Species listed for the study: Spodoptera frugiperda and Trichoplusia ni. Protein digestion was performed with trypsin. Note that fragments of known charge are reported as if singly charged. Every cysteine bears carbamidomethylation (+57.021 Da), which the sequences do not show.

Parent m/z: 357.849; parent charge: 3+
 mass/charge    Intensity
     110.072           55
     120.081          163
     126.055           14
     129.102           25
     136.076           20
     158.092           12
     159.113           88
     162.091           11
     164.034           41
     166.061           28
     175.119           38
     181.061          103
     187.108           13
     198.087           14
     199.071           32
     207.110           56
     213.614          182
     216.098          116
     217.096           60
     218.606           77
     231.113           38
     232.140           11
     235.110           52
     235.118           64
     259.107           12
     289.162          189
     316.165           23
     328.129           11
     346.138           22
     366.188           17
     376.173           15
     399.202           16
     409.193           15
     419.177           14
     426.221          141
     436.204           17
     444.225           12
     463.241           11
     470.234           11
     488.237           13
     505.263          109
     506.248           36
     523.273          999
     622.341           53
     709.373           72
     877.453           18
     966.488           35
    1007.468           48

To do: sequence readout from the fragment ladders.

Precursor: m/z 357.849; charge: 3+; neutral mass: 1070.525 Da.

y series read C-terminus first; origin at water plus a proton (19.018):
y1 175.119: +156.101 = R
y2 232.140: +57.021 = G
y3 289.162: +57.022 = G
y4 426.221: +137.059 = H
y5 523.273: +97.052 = P
y6 622.341: +99.068 = V
y7 709.373: +87.032 = S
From the end of the y ladder to the whole peptide (MH+): 362.16 = a gap of unknown composition

That gives [362.16]SVPHGGR; these steps do not settle the rest.

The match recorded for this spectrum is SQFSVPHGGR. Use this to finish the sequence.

SQF accounts for the 362.16 gap (calc. 362.159).
Its calculated mass is 1070.526 Da, and the precursor gives 1070.525.

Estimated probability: 99%
Ions assigned:
ion	m/z
imm(H)	110.07
imm(F)	120.08
y1-NH3	158.09
internal-SV-CO	159.11
y1	175.12
internal-SV	187.11
b2-H2O	198.09
b2-NH3	199.07
y4^2	213.61
b2	216.10
internal-FS-H2O	217.10
y2	232.14
internal-FS	235.11
internal-PH	235.12
y3	289.16
b3-NH3	346.14
y4-NH3	409.19
y4	426.22
y5-NH3	506.25
y5	523.27
y6	622.34
y7	709.37
y9-H2O	966.49